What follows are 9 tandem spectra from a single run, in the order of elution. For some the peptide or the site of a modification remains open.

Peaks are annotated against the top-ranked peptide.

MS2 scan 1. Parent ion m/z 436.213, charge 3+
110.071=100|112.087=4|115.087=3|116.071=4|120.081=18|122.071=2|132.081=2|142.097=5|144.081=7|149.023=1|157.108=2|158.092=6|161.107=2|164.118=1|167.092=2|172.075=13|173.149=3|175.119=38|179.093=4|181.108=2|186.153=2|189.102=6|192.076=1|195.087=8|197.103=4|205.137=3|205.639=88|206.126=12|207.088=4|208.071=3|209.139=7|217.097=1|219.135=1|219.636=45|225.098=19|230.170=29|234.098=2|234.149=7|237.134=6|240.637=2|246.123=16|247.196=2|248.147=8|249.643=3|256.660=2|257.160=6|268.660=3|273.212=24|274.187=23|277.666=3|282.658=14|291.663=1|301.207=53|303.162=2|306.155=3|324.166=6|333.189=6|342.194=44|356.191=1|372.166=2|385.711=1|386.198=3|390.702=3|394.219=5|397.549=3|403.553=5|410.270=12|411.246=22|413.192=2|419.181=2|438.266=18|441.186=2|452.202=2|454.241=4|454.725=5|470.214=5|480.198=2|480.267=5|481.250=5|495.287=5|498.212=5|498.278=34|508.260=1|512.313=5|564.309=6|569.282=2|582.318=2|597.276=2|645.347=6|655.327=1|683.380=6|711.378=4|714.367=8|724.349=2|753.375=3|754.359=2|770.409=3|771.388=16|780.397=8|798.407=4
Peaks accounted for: H immonium = 110.071, R-17 immonium = 112.087, F immonium = 120.081, y1-18 = 157.108, y1-17 = 158.092, internal-HG-28 = 167.092, y1 = 175.119, internal-HG = 195.087, internal-SH-28 = 197.103, y3(2+) = 206.126, internal-SH-18 = 207.088, internal-HV-28 = 209.139, b2(2+) = 219.636, internal-SH = 225.098, cleaved tag = 230.170, internal-HV = 237.134, y4-18(2+) = 240.637, b3(2+) = 248.147, y4(2+) = 249.643, y2-17 = 257.160, a1 = 273.212, y2 = 274.187, b4-98(2+) = 282.658, b1 = 301.207, internal-SHV-18 = 306.155, internal-SHV = 324.166, b5-98(2+) = 356.191, internal-FSH = 372.166, y7-98(2+) = 386.198, y3-17 = 394.219, p-98(3+) = 403.553, a2 = 410.270, y3 = 411.246, b2 = 438.266, y8-98(2+) = 454.725, y4-18 = 480.267, y4-17 = 481.250, b3 = 495.287, y4 = 498.278, b4-98 = 564.309, y5 = 645.347, b5-98 = 711.378, y6-98 = 714.367, y7-98 = 771.388, b6-98 = 798.407
Proposed peptides:
- (tmt)-AHGS(ph)FSHVR | 99%

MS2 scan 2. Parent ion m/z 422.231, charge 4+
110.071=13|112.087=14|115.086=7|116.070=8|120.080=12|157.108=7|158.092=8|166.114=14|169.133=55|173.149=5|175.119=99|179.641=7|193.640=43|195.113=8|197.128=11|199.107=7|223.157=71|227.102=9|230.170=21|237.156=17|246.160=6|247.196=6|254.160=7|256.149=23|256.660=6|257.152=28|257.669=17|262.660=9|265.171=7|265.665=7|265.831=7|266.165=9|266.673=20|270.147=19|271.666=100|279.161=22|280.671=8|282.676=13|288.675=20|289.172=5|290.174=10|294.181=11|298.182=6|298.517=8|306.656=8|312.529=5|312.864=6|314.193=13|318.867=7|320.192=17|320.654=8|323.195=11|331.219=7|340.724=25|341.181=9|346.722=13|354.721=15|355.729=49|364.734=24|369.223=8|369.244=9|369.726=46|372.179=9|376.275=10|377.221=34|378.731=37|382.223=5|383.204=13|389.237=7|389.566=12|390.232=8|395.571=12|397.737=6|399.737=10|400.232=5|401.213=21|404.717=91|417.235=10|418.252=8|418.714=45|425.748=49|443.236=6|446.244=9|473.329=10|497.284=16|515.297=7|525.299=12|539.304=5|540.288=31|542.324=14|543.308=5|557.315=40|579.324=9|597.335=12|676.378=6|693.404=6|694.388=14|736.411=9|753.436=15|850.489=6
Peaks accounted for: R-17 immonium = 112.087, y1-18 = 157.108, y1-17 = 158.092, y2(2+) = 166.114, y1 = 175.119, b1(2+) = 193.640, cleaved tag = 230.170, b2(2+) = 237.156, b3-98(2+) = 271.666, y4(2+) = 279.161, internal-PVP = 294.181, y2-17 = 314.193, b4-98(2+) = 320.192, b3(2+) = 320.654, y2 = 331.219, b5-98(2+) = 369.726, y6(2+) = 377.221, internal-PER = 383.204, p-98(4+) = 397.737, y7-17(2+) = 417.235, b6-98(2+) = 418.252, b5(2+) = 418.714, y7(2+) = 425.748, y3-17 = 443.236, y9-17(2+) = 515.297, y4-18 = 539.304, y4-17 = 540.288, b3-98 = 542.324, y4 = 557.315, internal-PVPER = 579.324, internal-PPVPER = 676.378, y6-17 = 736.411, y6 = 753.436, y7 = 850.489
Proposed peptides:
- (tmt)-RSS(ph)PVPPVPERR | 95%

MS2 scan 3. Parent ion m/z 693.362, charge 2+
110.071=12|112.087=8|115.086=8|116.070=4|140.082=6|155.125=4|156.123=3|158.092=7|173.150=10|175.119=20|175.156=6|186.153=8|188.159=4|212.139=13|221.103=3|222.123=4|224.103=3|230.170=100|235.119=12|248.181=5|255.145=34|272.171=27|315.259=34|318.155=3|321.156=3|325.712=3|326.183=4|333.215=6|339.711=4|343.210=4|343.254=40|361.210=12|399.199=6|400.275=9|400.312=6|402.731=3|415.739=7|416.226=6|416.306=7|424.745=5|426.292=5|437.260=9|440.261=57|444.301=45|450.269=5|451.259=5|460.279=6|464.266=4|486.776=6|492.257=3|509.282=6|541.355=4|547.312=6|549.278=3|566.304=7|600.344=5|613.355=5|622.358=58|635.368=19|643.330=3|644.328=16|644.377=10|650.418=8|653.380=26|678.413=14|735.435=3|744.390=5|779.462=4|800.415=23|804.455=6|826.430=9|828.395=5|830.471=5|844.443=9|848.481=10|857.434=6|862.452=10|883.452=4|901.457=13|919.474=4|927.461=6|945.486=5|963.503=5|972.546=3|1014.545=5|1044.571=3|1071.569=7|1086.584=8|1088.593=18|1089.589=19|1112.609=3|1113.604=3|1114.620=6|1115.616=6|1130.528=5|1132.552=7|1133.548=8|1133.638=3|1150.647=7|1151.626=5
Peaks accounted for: H immonium = 110.071, R-17 immonium = 112.087, y1-17 = 158.092, y1 = 175.119, cleaved tag = 230.170, y2-17 = 255.145, y2 = 272.171, a1 = 315.259, y3-17 = 326.183, y3 = 343.210, b1 = 343.254, a2 = 416.306, b6-98(2+) = 424.745, b2-18 = 426.292, y4 = 440.261, b2 = 444.301, y5-98 = 509.282, b3 = 541.355, p-98(2+) = 644.377, a4 = 650.418, b4 = 678.413, b5 = 779.462, y8-98 = 844.443, b6-98 = 848.481, y9-98 = 945.486
Proposed peptides:
- (tmt)-ITPHTS(ph)PAPR | 98%

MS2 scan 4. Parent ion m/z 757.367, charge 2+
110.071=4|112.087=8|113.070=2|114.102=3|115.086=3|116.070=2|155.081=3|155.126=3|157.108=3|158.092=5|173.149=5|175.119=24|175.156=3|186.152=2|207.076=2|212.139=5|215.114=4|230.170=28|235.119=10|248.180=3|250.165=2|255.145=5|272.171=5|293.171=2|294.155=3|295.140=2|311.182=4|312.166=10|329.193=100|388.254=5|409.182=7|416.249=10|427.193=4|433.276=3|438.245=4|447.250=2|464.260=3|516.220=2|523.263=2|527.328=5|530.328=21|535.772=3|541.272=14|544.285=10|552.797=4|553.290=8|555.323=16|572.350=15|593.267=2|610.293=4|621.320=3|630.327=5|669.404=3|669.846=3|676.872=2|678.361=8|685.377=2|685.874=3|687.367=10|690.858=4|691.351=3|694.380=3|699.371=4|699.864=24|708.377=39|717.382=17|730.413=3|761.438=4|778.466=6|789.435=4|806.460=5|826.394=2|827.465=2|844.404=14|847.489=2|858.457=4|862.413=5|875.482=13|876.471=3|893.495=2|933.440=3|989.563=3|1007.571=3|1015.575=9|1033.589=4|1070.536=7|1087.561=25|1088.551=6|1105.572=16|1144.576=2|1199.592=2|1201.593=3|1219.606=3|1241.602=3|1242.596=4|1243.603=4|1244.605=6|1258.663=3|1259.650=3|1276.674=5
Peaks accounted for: H immonium = 110.071, R-17 immonium = 112.087, internal-GP = 155.081, y1-18 = 157.108, y1-17 = 158.092, y1 = 175.119, cleaved tag = 230.170, internal-PH = 235.119, y2-17 = 255.145, y2 = 272.171, y3-18 = 311.182, y3-17 = 312.166, y3 = 329.193, a1 = 388.254, b1 = 416.249, y4-17 = 427.193, b5-98(2+) = 438.245, y5-18 = 523.263, y5 = 541.272, b7-98(2+) = 544.285, b2-17 = 555.323, b2 = 572.350, b7(2+) = 593.267, y6-98 = 610.293, b9-98(2+) = 621.320, b3 = 669.404, p-98(2+) = 708.377, a4 = 778.466, b4-17 = 789.435, b4 = 806.460, y8-98 = 844.404, b5-98 = 875.482, b7-98 = 1087.561, b8-98 = 1144.576
Proposed peptides:
- (tmt)-WRPHS(ph)PDGPR | 99%

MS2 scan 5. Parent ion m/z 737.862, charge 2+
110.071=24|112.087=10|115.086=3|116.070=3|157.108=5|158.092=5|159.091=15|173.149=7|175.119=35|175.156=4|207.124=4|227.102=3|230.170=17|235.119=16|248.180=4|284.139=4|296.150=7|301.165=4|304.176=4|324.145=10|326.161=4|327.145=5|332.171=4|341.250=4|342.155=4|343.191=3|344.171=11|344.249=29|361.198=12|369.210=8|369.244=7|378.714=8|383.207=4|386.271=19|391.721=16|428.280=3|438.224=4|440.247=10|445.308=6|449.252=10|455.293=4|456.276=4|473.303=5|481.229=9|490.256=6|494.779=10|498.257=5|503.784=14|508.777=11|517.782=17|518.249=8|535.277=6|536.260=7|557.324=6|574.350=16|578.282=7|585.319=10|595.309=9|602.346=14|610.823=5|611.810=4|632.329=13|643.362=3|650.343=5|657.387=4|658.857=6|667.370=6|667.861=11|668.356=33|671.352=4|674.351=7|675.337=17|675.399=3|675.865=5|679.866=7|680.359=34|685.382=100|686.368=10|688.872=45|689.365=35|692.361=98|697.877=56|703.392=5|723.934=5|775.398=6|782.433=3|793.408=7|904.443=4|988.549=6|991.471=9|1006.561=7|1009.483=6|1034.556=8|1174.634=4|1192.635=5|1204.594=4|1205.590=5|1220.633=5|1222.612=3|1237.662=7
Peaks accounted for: H immonium = 110.071, R-17 immonium = 112.087, y1-18 = 157.108, y1-17 = 158.092, W immonium = 159.091, y1 = 175.119, internal-PH-28 = 207.124, cleaved tag = 230.170, internal-PH = 235.119, internal-HW-28 = 296.150, internal-HW = 324.145, internal-PPH = 332.171, b4-98(2+) = 343.191, y2-17 = 344.171, y2 = 361.198, b1 = 386.271, b5-98(2+) = 391.721, b6-98(2+) = 440.247, a2 = 445.308, b2-18 = 455.293, b2-17 = 456.276, b2 = 473.303, y3-17 = 481.229, y3 = 498.257, b7-98(2+) = 508.777, internal-PPHW = 518.249, a3 = 574.350, y4-17 = 578.282, b3-17 = 585.319, y4 = 595.309, b3 = 602.346, y5-17 = 675.337, b4-98 = 685.382, p-98(2+) = 688.872, y5 = 692.361, y6-98 = 775.398, b5-98 = 782.433, y7-98 = 904.443, y8-98 = 991.471
Proposed peptides:
- (tmt)-RSET(ph)PPHWR | 99%

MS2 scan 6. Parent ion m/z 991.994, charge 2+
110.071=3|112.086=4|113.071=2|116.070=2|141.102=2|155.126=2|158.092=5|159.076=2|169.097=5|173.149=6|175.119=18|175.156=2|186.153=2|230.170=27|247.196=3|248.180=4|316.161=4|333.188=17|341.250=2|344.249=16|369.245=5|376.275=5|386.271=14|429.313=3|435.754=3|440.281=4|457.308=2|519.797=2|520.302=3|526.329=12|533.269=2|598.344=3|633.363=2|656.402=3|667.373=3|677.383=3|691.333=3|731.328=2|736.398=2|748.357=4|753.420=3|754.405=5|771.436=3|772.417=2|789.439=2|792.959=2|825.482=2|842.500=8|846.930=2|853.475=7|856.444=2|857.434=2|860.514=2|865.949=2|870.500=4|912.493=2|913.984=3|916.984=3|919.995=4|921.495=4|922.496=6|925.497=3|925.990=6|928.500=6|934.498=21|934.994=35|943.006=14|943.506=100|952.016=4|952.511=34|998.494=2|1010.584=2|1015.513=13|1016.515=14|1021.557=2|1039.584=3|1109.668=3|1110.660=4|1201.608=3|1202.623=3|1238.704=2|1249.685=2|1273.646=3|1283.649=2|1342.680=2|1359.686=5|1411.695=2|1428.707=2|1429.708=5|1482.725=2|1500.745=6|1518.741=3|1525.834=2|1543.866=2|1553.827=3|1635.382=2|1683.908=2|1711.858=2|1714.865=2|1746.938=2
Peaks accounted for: R-17 immonium = 112.086, y1-17 = 158.092, y1 = 175.119, cleaved tag = 230.170, y3-17 = 316.161, y3 = 333.188, b1 = 386.271, a2 = 429.313, b2-17 = 440.281, b2 = 457.308, b9-98(2+) = 519.797, b3-98 = 526.329, y5 = 533.269, b12-98(2+) = 633.363, y7 = 691.333, y8-17 = 731.328, y8 = 748.357, b6-98 = 771.436, b7-98 = 870.500, p-98(2+) = 943.006, y11-17 = 998.494, y11 = 1015.513, y11 M+1 = 1016.515, y13 = 1201.608, y15 = 1359.686, y16-98 = 1428.707
Proposed peptides:
- (tmt)-RAS(ph)SASVPAVGASAEGTR | 98%

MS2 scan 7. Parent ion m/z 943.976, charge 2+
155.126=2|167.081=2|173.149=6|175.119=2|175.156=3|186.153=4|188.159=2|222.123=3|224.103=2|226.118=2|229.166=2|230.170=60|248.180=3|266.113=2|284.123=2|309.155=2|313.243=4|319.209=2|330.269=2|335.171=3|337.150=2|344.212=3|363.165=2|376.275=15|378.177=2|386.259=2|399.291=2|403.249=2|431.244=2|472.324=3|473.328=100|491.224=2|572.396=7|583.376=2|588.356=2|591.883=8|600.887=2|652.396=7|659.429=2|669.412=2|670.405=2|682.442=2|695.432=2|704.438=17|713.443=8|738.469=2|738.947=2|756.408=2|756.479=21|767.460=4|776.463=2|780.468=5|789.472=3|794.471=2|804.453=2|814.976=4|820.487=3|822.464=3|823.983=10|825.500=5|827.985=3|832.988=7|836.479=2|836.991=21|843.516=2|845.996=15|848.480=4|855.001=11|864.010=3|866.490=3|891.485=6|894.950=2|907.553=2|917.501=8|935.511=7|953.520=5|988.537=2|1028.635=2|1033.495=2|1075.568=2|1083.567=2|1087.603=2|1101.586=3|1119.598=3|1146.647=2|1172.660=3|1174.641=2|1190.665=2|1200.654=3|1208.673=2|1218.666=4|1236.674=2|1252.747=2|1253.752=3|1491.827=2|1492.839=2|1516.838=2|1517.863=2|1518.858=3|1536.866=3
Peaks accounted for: cleaved tag = 230.170, b3-98 = 284.123, y1 = 376.275, y2 = 473.328, y3 = 572.396, internal-PQK(tmt) = 583.376, y7-98(2+) = 591.883, y4 = 659.429, y9-98(2+) = 704.438, y5-18 = 738.469, y5 = 756.479, y6-98 = 825.500, b6-98 = 866.490, b7-98 = 1033.495
Proposed peptides:
- (ac)-ATS(ph)PQK(tmt)S(ph)PSVPK(tmt) | 70%
- (ac)-AT(ph)SPQK(tmt)S(ph)PSVPK(tmt) | 25%
These differ only in where the modification sits.

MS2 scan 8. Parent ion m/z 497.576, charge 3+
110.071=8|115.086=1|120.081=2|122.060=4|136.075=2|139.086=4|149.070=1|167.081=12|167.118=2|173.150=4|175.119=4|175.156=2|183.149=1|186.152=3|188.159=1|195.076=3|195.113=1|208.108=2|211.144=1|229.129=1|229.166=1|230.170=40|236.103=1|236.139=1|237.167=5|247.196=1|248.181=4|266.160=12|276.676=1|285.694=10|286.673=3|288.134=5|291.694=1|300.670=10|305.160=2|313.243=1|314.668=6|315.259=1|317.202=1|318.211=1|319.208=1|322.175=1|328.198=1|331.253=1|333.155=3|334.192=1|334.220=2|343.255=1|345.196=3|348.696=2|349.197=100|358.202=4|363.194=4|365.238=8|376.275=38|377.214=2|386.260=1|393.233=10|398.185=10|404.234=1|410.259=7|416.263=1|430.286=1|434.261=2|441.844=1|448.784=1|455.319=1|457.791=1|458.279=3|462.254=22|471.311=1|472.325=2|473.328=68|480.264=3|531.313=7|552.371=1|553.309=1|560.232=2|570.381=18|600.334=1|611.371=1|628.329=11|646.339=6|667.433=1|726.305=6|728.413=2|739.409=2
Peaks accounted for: Y immonium = 136.075, cleaved tag = 230.170, y2(2+) = 237.167, y3(2+) = 285.694, y4(2+) = 334.220, a1 = 365.238, y1 = 376.275, b1 = 393.233, y2-18 = 455.319, b2-98 = 462.254, y2 = 473.328, y3-18 = 552.371, b2 = 560.232, y3 = 570.381, y4 = 667.433, b4-98 = 726.305
Proposed peptides:
- (tmt)-YS(ph)PS(ph)PPPK(tmt) | 99%

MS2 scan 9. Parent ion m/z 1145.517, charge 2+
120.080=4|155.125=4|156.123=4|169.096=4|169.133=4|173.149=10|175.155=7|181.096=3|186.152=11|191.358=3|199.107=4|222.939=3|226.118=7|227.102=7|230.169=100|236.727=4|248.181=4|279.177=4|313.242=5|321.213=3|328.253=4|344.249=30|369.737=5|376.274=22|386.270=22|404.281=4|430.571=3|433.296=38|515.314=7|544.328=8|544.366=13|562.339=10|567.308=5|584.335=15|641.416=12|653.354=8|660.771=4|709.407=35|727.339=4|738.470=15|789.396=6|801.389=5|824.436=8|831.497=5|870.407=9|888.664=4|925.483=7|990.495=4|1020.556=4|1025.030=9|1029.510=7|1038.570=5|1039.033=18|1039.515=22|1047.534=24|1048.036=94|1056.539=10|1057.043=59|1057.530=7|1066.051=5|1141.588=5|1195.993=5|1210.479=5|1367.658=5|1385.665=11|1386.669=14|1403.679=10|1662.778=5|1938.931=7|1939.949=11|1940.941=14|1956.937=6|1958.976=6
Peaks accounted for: F immonium = 120.080, cleaved tag = 230.169, y1 = 376.274, b1 = 386.270, y2 = 433.296, b2 = 515.314, y3-18 = 544.328, y3 = 562.339, b3-98 = 584.335, y4 = 709.407, b5-98 = 801.389, y5 = 824.436, y6 = 925.483, y7-18 = 1020.556, y7 = 1038.570
Proposed peptides:
- (tmt)-RES(ph)C(cam)GSS(ph)VLTDFEGK(tmt) | 55%
- (tmt)-RES(ph)C(cam)GS(ph)SVLTDFEGK(tmt) | 35%
- (tmt)-RESC(cam)GS(ph)S(ph)VLTDFEGK(tmt) | 5%
These differ only in where the modification sits.

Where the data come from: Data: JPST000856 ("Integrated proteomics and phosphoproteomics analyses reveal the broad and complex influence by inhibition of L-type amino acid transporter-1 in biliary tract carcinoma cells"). Sample source (organism): Homo sapiens. The sample: strain: HuCCT1; material: biliary tract cancer cells; extract: IMAC phosphopeptide enrichment. Enzymatic digestion was performed using trypsin. The data come from Q Exactive.